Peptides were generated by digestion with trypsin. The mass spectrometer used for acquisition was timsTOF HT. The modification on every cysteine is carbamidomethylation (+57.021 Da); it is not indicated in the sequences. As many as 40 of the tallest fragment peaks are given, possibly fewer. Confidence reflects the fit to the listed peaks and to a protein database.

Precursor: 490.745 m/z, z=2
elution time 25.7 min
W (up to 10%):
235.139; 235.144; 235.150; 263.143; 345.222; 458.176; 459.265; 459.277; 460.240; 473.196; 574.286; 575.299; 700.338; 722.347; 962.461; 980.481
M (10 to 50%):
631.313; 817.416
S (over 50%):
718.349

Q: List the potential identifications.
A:
- YVSGDNVAR | 99%

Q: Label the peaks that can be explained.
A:
| m/z | ion |
|---|---|
| 235.144 | a2 |
| 263.143 | b2 |
| 345.222 | y3 |
| 459.265 | y4 |
| 574.286 | y5 |
| 631.313 | y6 |
| 700.338 | y7-H2O |
| 718.349 | y7 |
| 817.416 | y8 |
| 980.481 | prec |

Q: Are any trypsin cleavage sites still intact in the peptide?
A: The peptide contains none.

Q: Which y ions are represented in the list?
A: y3, y4, y5, y6, y7 and y8.

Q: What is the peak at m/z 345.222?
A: You are looking at y3 at m/z 345.222, which corresponds to the last 3 residues (VAR), charge 1+.